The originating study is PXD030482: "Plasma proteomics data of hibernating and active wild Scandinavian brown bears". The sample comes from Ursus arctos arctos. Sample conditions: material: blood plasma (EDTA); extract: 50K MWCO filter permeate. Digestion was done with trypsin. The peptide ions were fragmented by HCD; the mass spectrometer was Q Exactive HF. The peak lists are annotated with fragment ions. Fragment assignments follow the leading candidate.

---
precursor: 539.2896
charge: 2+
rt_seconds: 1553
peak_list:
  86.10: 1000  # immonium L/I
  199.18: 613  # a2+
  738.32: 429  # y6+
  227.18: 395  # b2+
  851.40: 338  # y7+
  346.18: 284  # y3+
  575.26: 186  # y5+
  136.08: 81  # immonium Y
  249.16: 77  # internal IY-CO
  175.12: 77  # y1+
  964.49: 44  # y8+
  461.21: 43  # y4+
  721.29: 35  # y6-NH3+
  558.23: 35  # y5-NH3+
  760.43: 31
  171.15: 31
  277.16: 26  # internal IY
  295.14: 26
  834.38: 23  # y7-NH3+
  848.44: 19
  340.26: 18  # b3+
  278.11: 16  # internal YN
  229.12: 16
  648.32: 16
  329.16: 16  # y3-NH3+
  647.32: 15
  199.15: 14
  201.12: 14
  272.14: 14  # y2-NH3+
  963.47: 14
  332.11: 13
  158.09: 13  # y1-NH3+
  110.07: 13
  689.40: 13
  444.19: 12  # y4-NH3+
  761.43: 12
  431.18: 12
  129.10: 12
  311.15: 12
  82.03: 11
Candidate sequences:
#1 LLIYNDGNR, 75%